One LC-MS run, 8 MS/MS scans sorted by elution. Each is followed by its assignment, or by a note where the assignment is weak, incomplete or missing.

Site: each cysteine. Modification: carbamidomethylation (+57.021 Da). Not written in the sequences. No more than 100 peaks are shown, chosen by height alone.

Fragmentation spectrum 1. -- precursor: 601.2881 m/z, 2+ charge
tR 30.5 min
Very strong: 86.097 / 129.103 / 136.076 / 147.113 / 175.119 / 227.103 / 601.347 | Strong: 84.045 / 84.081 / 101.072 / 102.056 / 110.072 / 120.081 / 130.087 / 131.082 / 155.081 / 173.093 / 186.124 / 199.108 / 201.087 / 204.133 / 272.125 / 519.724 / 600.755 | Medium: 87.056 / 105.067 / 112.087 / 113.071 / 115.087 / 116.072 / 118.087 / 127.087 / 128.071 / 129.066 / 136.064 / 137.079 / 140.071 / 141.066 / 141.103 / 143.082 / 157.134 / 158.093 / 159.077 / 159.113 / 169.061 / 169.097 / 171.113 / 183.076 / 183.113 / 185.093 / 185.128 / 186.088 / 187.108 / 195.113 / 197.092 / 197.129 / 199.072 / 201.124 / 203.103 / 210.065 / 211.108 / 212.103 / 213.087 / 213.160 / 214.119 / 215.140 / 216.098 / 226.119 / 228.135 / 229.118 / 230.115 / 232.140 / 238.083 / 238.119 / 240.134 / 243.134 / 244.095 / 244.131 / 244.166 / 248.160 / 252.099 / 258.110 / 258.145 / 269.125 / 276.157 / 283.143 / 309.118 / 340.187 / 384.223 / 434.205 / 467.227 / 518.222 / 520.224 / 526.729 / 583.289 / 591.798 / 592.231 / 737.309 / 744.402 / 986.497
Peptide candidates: unassigned

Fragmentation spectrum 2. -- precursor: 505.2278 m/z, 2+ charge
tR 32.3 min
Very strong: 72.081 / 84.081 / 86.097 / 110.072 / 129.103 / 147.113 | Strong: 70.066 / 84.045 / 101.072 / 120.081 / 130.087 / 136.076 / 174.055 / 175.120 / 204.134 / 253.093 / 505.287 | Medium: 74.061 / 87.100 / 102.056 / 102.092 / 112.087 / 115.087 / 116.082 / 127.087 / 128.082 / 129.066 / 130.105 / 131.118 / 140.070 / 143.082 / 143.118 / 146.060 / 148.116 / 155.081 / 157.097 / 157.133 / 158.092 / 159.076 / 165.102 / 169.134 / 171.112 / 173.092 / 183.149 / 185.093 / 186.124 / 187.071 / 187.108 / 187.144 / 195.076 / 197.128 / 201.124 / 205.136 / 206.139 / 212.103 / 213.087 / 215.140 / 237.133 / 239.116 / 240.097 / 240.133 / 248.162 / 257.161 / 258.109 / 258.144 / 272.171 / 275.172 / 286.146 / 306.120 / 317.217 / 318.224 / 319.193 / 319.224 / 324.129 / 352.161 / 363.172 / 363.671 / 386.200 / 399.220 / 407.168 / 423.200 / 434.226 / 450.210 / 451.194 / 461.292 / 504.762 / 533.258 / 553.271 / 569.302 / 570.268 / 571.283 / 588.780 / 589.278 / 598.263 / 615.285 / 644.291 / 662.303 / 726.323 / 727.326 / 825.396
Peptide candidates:
1. KM[Oxidation]SCPDAGK (70%)
Ion assignments:
70.066: immonium P
84.081: immonium K-NH3
129.103: y1-H2O
130.087: y1-NH3
130.105: y1-H2O 13C
147.113: y1
148.116: y1 13C
186.124: y2-H2O
187.108: y2-NH3
204.134: y2
257.161: y3-H2O
258.144: y3-NH3
275.172: y3
363.172: b3

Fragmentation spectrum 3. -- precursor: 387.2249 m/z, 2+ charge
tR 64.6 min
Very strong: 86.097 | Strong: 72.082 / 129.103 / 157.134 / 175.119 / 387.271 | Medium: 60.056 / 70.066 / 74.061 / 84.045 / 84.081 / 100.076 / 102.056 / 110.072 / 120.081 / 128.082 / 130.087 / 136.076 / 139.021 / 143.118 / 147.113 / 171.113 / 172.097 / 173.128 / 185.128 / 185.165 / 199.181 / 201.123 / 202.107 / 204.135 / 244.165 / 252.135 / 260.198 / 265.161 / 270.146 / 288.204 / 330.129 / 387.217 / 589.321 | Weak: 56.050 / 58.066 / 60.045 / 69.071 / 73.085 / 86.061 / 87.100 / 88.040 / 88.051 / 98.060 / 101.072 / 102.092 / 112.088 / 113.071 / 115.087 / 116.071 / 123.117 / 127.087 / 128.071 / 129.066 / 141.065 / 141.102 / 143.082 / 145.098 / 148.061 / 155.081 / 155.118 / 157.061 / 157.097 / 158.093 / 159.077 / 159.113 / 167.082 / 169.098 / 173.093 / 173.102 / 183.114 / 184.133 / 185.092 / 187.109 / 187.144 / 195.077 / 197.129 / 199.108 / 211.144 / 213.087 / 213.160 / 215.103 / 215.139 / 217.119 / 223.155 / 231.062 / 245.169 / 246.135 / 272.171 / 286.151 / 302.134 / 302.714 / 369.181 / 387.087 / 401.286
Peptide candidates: unassigned

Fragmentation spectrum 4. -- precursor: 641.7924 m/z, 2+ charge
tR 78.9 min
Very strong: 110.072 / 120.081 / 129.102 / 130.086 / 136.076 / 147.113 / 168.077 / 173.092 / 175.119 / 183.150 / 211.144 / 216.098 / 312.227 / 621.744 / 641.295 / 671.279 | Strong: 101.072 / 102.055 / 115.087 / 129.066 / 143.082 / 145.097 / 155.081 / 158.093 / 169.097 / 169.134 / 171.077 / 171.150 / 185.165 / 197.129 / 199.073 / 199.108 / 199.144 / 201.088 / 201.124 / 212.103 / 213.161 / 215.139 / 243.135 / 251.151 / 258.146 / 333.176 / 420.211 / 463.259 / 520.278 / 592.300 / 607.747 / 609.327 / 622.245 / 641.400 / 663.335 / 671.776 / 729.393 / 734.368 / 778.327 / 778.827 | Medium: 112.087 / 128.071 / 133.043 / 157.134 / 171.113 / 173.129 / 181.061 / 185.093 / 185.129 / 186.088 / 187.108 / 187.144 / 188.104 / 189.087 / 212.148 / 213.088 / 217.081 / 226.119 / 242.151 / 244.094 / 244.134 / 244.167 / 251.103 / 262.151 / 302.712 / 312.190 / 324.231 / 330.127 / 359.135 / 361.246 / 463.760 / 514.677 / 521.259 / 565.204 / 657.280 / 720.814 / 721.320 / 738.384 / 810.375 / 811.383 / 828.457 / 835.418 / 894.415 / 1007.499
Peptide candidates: unidentified

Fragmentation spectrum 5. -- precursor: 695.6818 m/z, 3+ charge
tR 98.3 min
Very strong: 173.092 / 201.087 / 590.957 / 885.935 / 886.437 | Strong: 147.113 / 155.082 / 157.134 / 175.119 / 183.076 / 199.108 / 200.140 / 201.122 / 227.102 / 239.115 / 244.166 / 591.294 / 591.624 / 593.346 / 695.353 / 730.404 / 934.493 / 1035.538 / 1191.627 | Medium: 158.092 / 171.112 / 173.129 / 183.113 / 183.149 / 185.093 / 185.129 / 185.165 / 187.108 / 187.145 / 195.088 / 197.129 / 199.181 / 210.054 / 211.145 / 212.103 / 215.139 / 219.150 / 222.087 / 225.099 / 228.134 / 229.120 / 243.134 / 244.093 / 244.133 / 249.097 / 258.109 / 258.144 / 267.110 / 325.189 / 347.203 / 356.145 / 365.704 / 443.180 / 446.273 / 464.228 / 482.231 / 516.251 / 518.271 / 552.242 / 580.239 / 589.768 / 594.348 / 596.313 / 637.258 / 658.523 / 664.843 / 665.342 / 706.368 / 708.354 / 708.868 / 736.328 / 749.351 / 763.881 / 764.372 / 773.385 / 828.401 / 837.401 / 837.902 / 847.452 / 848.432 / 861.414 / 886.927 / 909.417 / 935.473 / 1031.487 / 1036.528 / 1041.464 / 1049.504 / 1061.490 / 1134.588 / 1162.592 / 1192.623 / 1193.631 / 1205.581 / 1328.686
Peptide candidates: unknown

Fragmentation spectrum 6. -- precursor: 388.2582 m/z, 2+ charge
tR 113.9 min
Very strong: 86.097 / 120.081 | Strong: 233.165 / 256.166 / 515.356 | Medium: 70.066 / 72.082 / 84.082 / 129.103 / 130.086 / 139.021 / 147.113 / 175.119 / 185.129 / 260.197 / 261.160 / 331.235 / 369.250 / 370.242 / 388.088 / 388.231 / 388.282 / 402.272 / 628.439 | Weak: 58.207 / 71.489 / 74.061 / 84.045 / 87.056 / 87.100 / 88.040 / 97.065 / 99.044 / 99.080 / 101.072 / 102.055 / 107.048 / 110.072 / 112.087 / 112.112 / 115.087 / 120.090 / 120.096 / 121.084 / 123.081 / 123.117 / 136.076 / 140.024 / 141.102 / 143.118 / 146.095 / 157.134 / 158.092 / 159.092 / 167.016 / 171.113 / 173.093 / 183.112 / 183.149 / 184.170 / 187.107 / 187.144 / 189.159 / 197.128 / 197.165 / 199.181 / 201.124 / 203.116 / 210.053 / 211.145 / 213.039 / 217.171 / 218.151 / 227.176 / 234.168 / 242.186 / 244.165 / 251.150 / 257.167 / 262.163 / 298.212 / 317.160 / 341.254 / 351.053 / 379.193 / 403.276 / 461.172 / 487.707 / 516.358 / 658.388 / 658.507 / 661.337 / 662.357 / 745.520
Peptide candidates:
1. FLLAALK (95%)
Modifications: none | Formula: C39H66N8O8 | Precursor mass error: +1.9 ppm | Cleavages seen: 6 of 6 | Residues the ladder does not order: none
Ion assignments:
84.082: immonium K-NH3
86.097: immonium L/I
87.100: immonium L/I 13C
120.081: immonium F
121.084: immonium F 13C
129.103: y1-H2O
130.086: y1-NH3
147.113: y1
157.134: LA-CO internal
185.129: LA internal
199.181: LL-CO internal
227.176: LL internal
233.165: a2
234.168: a2 13C
242.186: y2-H2O
256.166: LAA internal
257.167: LAA internal 13C
260.197: y2
261.160: b2
262.163: b2 13C
298.212: LLA internal
331.235: y3
369.250: LLAA internal
402.272: y4
403.276: y4 13C
515.356: y5
516.358: y5 13C
628.439: y6

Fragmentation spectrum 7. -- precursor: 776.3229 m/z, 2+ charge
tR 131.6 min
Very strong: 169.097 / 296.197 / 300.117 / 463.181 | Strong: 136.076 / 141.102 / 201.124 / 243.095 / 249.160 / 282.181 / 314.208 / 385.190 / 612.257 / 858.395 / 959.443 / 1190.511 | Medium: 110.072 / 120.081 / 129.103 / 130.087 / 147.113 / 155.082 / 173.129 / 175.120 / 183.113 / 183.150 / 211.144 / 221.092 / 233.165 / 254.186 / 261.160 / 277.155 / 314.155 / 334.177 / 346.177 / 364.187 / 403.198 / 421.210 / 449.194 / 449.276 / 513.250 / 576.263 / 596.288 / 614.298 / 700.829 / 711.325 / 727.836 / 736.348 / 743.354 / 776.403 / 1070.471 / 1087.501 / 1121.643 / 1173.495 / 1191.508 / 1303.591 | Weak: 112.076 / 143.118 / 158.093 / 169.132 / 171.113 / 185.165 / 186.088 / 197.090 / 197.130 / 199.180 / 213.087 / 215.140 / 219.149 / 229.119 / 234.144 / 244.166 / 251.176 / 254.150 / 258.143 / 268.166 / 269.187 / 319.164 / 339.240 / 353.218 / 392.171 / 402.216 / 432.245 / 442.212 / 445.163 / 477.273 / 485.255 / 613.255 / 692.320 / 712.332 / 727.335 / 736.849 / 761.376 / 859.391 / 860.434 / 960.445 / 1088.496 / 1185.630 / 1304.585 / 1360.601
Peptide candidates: no peptide assigned

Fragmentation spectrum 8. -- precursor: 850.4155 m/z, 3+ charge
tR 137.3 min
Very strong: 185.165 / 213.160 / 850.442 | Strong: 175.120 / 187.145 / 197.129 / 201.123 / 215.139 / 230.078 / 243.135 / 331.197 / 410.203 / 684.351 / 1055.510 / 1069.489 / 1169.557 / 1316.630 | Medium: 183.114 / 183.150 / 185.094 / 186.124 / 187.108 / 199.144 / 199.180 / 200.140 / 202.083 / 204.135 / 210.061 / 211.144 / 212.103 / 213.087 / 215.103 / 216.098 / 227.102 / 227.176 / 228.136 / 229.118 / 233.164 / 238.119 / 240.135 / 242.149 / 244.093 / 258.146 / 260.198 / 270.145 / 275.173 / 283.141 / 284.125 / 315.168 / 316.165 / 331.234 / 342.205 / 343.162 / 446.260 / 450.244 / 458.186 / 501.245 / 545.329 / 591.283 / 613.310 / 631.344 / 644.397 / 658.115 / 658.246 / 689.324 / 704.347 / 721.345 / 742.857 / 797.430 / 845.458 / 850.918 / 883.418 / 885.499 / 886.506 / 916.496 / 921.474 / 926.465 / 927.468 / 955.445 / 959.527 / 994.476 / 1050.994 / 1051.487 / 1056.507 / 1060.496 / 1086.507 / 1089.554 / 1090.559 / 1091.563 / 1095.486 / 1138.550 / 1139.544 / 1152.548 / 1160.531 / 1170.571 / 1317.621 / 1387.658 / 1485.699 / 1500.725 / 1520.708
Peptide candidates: no reliable match

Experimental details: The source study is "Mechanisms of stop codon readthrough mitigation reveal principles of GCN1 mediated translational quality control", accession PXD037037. Species in the dataset: Caenorhabditis elegans and Homo sapiens. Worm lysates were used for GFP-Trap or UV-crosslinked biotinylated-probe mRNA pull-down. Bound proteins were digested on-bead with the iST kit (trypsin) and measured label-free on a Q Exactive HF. Proteolysis was carried out with trypsin. Recorded with HCD fragmentation (instrument: Q Exactive HF).